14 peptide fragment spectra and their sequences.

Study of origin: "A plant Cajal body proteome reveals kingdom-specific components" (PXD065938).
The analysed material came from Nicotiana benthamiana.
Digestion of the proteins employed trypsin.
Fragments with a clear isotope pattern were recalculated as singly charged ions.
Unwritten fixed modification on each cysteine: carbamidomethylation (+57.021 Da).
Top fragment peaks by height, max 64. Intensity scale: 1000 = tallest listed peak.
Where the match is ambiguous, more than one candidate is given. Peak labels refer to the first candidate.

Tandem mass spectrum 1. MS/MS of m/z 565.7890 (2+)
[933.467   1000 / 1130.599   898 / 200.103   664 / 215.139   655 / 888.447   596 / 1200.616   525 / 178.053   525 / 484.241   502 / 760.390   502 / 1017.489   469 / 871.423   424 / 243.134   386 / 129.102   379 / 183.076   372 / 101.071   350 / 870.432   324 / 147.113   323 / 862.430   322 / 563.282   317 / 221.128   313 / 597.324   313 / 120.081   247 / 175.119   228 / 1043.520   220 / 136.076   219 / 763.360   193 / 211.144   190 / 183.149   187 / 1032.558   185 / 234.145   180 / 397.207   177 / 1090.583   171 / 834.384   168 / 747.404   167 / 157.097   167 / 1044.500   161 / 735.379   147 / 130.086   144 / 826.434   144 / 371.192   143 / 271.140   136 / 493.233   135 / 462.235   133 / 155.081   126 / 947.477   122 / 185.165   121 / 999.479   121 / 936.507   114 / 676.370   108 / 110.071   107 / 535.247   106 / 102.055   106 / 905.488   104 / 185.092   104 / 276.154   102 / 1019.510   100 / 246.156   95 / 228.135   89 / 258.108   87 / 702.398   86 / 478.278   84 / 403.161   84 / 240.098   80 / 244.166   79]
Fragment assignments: 147.113 y1 +K, 234.145 y2 +S, 397.207 y3 +Y, 484.241 y4 +S, 597.324 y5 +L, 760.390 y6 +Y, 888.447 y7 +Q, 1017.489 y8 +E, 243.134 b2 +IE, 371.192 b3 +Q, 129.102 y1-18, 130.086 y1-17, 870.432 y7-18, 871.423 y7-17, 999.479 y8-18, 215.139 a2, 101.071 Imm-Q, 102.055 Imm-E, 136.076 Imm-Y
Candidates, best first:
1) IEQYLSYSK (0.99)
PTMs: none | Bonds covered: 8 of 8

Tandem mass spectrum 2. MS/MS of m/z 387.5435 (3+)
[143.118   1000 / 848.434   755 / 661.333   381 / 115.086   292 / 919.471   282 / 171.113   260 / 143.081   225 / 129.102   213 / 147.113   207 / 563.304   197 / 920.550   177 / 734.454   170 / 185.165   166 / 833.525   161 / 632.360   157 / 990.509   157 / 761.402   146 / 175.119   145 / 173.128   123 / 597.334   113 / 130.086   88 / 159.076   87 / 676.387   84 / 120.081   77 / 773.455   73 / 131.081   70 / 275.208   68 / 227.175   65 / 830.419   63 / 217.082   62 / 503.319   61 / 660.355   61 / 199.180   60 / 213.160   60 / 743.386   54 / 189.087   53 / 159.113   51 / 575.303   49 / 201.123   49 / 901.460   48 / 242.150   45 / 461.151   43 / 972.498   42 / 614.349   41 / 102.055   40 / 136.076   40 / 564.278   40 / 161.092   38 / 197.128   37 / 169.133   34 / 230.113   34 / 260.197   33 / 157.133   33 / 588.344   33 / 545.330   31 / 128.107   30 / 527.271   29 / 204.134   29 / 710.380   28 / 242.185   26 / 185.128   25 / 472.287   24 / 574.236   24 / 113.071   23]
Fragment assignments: 147.113 y1 +K, 275.208 y2 +K, 503.319 y4 +DL, 632.360 y5 +E, 761.402 y6 +E, 848.434 y7 +S, 919.471 y8 +A, 990.509 y9 +A, 171.113 b2 +GL, 242.150 b3 +A, 129.102 y1-18, 130.086 y1-17, 614.349 y5-18, 743.386 y6-18, 830.419 y7-18, 901.460 y8-18, 972.498 y9-18, 143.118 a2, 115.086 internal AA-28, 131.081 internal AS-28, 143.081 internal AA, 157.133 internal LA-28, 159.076 internal AS, 185.128 internal LA, 189.087 internal SE-28, 217.082 internal SE, 230.113 internal AAS, 242.185 internal LK, 461.151 internal SEED, 102.055 Imm-E
Candidates, best first:
1) GLAASEEDLKK (0.99)
PTMs: none | Bonds covered: 8 of 10

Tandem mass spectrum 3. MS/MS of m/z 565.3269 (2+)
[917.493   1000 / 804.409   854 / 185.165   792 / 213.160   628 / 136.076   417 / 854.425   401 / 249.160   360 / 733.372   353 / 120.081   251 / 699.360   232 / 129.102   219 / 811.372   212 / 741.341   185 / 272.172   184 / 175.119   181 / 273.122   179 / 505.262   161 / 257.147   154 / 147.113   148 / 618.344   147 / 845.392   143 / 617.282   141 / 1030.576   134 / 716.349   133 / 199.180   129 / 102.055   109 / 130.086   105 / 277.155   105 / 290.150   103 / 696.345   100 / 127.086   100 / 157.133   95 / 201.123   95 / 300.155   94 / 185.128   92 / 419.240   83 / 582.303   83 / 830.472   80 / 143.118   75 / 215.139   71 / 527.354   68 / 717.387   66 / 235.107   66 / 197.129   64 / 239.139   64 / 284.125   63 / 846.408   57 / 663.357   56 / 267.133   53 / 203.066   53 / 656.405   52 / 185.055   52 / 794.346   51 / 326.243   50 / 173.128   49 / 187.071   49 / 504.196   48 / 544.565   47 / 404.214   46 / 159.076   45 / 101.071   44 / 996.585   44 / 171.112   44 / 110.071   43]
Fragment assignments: 147.113 y1 +K, 404.214 y3 +QE, 505.262 y4 +T, 618.344 y5 +L, 733.372 y6 +D, 804.409 y7 +A, 917.493 y8 +I, 1030.576 y9 +L, 213.160 b2 +VL, 326.243 b3 +I, 129.102 y1-18, 130.086 y1-17, 716.349 y6-17, 185.165 a2, 157.133 internal IA-28, 159.076 internal AD-28, 185.128 internal IA, 187.071 internal AD, 197.129 internal LT-18, 215.139 internal LT, 300.155 internal IAD, 101.071 Imm-Q, 102.055 Imm-E
Candidates, best first:
1) VLIADLTQEK (0.99)
PTMs: none | Bonds covered: 8 of 9

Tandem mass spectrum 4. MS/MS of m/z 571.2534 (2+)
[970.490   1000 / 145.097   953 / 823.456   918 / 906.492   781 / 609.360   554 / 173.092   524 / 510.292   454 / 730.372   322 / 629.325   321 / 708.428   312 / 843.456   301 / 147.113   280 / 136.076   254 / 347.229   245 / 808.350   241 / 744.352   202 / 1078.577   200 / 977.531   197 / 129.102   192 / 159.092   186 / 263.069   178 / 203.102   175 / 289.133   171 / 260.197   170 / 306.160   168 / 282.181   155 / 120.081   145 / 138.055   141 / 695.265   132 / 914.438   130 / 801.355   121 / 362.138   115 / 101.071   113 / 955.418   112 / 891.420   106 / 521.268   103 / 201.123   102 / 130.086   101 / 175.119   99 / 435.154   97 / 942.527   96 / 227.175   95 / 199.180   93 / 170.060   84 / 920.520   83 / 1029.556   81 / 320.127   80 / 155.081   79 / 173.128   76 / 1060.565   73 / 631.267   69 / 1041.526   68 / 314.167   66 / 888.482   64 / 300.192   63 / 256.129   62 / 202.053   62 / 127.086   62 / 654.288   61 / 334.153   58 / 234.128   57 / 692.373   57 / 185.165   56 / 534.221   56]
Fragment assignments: 175.119 y1 +R, 695.265 y5, 808.350 y6 +L, 955.418 y7 +F, 334.153 b2 +WF, 631.267 y5-64, 744.352 y6-64, 891.420 y7-64, 306.160 a2, 120.081 Imm-F, 159.092 Imm-W
Candidates, best first:
1) WFLDEEM(ox)R (0.90)
PTMs: oxidation on M7 | Bonds covered: 4 of 7

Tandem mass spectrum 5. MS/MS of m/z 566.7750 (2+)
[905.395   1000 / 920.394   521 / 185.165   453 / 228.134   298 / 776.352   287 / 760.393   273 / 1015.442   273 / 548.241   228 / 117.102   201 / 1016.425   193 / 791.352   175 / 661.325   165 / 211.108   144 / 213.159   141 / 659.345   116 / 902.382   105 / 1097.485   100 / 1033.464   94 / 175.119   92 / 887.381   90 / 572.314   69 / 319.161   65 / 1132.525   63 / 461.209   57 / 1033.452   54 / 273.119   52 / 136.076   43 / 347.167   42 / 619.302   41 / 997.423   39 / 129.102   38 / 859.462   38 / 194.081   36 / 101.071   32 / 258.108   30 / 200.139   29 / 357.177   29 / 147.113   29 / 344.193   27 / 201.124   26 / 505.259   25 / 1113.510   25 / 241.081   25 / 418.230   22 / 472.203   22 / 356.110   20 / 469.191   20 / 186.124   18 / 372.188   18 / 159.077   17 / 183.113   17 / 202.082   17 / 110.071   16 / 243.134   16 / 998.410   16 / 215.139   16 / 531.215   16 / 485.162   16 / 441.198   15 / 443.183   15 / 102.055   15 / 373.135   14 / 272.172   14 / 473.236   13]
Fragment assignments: 147.113 y1 +K, 319.161 y3 +GD, 418.230 y4 +V, 505.259 y5 +S, 619.302 y6 +N, 791.352 y8 +GD, 920.394 y9 +E, 213.159 b2 +VI, 129.102 y1-18, 902.382 y9-18, 185.165 a2, 102.055 Imm-E
Candidates, best first:
1) VIEGDNSVGDK (0.99)
PTMs: none | Bonds covered: 7 of 10

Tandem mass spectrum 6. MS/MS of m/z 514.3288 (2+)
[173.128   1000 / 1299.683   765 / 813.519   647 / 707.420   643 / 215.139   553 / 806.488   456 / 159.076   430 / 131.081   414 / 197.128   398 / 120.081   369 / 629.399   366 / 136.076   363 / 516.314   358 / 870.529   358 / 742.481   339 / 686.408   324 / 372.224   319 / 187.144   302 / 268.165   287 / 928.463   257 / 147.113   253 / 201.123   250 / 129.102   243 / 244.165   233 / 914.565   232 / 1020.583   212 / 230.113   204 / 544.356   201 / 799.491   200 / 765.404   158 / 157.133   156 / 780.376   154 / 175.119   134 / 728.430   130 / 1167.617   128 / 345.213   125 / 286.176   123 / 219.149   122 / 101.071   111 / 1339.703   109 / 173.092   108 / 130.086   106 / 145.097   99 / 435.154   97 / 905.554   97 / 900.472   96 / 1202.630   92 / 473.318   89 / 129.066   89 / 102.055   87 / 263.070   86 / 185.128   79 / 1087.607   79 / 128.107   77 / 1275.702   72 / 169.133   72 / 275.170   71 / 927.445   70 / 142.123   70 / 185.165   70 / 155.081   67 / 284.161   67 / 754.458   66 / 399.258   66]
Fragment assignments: 147.113 y1 +K, 516.314 y5, 629.399 y6 +I, 742.481 y7 +L, 813.519 y8 +A, 914.565 y9 +T, 215.139 b2 +LT, 286.176 b3 +A, 399.258 b4 +L, 129.102 y1-18, 130.086 y1-17, 197.128 b2-18, 268.165 b3-18, 187.144 a2, 101.071 Imm-Q
Candidates, best first:
1) LTALIGQALK (0.99)
PTMs: none | Bonds covered: 6 of 9

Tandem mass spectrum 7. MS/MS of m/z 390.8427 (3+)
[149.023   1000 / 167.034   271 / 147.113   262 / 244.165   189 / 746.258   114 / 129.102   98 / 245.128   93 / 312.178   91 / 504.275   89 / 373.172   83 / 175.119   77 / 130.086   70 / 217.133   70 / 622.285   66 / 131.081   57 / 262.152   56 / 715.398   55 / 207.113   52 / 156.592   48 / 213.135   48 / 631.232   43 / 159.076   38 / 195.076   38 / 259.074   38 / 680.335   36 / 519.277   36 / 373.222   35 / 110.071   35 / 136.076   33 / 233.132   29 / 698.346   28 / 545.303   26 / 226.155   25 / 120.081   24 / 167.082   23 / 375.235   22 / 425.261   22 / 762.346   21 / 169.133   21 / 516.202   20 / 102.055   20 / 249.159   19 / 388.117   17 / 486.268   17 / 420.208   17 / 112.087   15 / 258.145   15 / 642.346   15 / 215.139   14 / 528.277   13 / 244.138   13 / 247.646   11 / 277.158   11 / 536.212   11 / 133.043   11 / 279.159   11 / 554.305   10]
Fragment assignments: 175.119 y1 +R, 312.178 y2 +H, 156.592 y2^2, 425.261 y3 +L, 213.135 y3^2, 516.202 b4, 631.232 b5 +D, 746.258 b6 +D, 244.138 a2, 102.055 Imm-E, 110.071 Imm-H, 112.087 Imm-R-17
Candidates, best first:
1) DRDEDDLHR (0.90)
PTMs: none | Bonds covered: 5 of 8

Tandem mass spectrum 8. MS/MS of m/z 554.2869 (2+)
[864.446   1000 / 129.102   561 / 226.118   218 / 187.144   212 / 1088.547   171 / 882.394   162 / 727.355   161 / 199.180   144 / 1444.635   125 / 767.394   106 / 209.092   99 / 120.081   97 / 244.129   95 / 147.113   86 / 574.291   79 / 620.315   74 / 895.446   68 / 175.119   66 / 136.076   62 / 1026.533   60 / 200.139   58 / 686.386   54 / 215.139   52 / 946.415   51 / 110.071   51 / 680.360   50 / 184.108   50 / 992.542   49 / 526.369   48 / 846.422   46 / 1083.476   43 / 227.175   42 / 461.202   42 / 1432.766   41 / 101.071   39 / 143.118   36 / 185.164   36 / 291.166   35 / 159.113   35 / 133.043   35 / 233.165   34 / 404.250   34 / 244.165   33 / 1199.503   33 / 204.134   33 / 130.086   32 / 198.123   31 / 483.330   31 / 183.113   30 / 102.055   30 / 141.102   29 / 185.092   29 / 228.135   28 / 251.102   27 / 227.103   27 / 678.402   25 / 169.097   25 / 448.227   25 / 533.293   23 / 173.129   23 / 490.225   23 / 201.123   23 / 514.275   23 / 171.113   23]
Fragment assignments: 147.113 y1 +K, 204.134 y2 +G, 291.166 y3 +S, 404.250 y4 +L, 533.293 y5 +E, 680.360 y6 +F, 767.394 y7 +S, 864.446 y8 +P, 992.542 y9 +K, 244.129 b2 +DK, 129.102 y1-18, 130.086 y1-17, 226.118 b2-18, 227.103 b2-17, 461.202 internal PSFE, 574.291 internal PSFEL, 102.055 Imm-E, 120.081 Imm-F
Candidates, best first:
1) DKPSFELSGK (0.99)
PTMs: none | Bonds covered: 9 of 9

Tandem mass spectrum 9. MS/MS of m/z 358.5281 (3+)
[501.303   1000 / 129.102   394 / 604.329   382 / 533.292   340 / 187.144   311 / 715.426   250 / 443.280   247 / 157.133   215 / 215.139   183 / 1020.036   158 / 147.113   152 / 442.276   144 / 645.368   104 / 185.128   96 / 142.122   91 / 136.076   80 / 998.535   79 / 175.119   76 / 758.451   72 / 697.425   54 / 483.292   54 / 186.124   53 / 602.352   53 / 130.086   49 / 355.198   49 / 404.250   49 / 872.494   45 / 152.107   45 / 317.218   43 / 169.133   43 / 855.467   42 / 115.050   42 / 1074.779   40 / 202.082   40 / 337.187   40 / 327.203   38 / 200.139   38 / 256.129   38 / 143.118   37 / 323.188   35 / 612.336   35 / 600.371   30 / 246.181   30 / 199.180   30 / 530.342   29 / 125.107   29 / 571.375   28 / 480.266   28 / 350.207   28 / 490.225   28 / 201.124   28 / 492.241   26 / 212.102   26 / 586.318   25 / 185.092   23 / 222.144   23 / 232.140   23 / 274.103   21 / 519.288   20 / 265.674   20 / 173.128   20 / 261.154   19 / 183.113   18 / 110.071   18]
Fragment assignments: 147.113 y1 +K, 530.342 y4 +NIR, 265.674 y4^2, 645.368 y5 +D, 323.188 y5^2, 758.451 y6 +I, 872.494 y7 +N, 480.266 y8^2 +S, 115.050 b2 +GG, 202.082 b3 +S, 129.102 y1-18, 130.086 y1-17, 200.139 y3-17^2, 855.467 y7-17, 998.535 y9-18
Candidates, best first:
1) GGSNIDNIRK (0.90)
PTMs: none | Bonds covered: 6 of 9

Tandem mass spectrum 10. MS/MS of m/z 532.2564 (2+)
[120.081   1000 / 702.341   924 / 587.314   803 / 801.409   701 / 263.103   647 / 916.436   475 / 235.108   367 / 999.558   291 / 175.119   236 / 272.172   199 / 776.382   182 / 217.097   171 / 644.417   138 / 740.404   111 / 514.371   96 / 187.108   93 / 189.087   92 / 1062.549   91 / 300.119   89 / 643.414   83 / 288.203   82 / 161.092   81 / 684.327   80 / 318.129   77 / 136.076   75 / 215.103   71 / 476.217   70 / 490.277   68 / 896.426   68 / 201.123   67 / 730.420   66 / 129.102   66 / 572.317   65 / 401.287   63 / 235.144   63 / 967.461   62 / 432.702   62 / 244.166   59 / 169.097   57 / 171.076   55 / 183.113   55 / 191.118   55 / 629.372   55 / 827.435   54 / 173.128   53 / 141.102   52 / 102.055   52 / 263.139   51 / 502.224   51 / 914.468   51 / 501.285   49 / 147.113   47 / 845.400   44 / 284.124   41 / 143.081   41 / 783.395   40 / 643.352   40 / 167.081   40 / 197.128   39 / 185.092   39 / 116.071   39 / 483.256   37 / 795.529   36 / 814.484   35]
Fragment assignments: 175.119 y1 +R, 587.314 y5, 702.341 y6 +D, 801.409 y7 +V, 916.436 y8 +D, 263.103 b2 +FD, 483.256 y4-17, 684.327 y6-18, 783.395 y7-18, 235.108 a2, 167.081 internal SP-18, 185.092 internal SP, 187.108 internal DV-28, 197.128 internal PV, 215.103 internal DV, 300.119 internal DSP, 102.055 Imm-E, 120.081 Imm-F
Candidates, best first:
1) FDVDSPVER (0.99)
PTMs: none | Bonds covered: 5 of 8

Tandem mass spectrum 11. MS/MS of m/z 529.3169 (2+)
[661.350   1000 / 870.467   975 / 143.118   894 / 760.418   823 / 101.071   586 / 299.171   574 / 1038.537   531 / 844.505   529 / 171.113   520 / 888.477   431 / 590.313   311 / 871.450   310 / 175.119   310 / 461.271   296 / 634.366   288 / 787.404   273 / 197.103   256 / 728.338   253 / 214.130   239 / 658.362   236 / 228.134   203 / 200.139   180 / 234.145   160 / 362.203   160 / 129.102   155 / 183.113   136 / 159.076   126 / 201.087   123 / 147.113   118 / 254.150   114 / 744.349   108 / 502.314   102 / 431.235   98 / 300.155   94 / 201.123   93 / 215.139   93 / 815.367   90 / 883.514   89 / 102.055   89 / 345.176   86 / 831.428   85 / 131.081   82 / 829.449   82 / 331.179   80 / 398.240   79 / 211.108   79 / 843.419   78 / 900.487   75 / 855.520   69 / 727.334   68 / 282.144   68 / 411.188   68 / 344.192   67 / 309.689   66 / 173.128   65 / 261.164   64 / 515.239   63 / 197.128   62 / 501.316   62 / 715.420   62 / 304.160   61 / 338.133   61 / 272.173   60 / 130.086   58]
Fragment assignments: 175.119 y1 +R, 634.366 y6, 844.505 y8 +PL, 214.130 b2 +GR, 261.164 b5^2 +PLP, 309.689 b6^2 +P, 715.420 b7 +P, 883.514 b9 +PA, 197.103 b2-17, 855.520 a9
Candidates, best first:
1) GRPLPPPPAR (0.90)
PTMs: none | Bonds covered: 6 of 9

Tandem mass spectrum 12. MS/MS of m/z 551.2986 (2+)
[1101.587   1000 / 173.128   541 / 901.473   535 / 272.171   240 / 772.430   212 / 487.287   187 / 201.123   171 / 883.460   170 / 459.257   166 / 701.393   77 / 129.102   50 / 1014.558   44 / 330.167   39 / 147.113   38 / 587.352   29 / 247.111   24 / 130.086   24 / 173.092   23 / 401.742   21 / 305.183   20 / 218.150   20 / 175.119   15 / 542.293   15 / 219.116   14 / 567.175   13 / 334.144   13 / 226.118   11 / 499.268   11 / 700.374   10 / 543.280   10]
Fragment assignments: 147.113 y1 +K, 218.150 y2 +A, 459.257 y5 +PSG, 587.352 y6 +K, 701.393 y7 +N, 772.430 y8 +A, 901.473 y9 +E, 1014.558 y10 +I, 201.123 b2 +SI, 330.167 b3 +E, 129.102 y1-18, 130.086 y1-17, 883.460 y9-18, 499.268 y10-17^2, 173.128 a2, 542.293 p-18^2, 1101.587 p
Candidates, best first:
1) SIEANKPSGAK (0.99)
PTMs: none | Bonds covered: 8 of 10

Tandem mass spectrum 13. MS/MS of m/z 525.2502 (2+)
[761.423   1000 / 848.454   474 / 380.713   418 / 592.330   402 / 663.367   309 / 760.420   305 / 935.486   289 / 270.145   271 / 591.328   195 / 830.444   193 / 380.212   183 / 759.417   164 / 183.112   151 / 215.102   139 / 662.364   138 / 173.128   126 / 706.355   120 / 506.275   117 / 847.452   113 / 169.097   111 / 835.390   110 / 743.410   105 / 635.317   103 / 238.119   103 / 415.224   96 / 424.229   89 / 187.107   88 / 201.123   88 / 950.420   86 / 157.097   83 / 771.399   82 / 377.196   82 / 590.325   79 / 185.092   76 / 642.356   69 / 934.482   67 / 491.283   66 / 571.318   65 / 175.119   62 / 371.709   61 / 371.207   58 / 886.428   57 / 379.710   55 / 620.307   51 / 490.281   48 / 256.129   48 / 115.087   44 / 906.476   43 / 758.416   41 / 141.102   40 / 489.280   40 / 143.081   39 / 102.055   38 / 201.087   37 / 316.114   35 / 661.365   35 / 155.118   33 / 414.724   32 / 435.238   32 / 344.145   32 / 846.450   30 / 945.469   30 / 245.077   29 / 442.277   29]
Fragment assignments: 175.119 y1 +R, 435.238 y3 +LM(ox), 506.275 y4 +A, 635.317 y5 +E, 706.355 y6 +A, 835.390 y7 +E, 950.420 y8 +D, 215.102 b2 +VD, 344.145 b3 +E, 442.277 y4-64, 571.318 y5-64, 642.356 y6-64, 771.399 y7-64, 886.428 y8-64, 187.107 a2, 102.055 Imm-E
Candidates, best first:
1) VDEAEALM(ox)R (0.90)
PTMs: oxidation on M8 | Bonds covered: 7 of 8

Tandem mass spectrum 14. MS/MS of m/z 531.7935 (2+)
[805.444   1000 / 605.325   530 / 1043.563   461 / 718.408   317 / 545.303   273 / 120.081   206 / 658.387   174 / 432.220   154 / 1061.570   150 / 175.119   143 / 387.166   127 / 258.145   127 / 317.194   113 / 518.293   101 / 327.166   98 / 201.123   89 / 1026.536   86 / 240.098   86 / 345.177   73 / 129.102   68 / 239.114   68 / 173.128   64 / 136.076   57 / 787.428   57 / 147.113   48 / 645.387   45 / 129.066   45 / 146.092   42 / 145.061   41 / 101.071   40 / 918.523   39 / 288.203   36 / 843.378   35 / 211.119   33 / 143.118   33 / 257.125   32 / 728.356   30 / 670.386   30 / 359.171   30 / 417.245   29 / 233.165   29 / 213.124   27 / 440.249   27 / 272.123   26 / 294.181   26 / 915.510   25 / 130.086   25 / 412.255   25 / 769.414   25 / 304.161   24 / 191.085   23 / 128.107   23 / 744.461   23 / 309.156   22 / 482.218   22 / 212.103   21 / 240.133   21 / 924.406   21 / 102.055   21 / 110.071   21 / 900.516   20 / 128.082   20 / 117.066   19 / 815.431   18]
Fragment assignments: 175.119 y1 +R, 304.161 y2 +E, 417.245 y3 +I, 518.293 y4 +T, 605.325 y5 +S, 718.408 y6 +L, 805.444 y7 +S, 918.523 y8 +L, 145.061 b2 +SG, 258.145 b3 +L, 345.177 b4 +S, 787.428 y7-18, 900.516 y8-18, 240.133 b3-18, 327.166 b4-18, 440.249 b5-18, 117.066 a2, 173.128 internal LS-28, 201.123 internal LS, 102.055 Imm-E
Candidates, best first:
1) SGLSLSTIER (0.99)
PTMs: none | Bonds covered: 8 of 9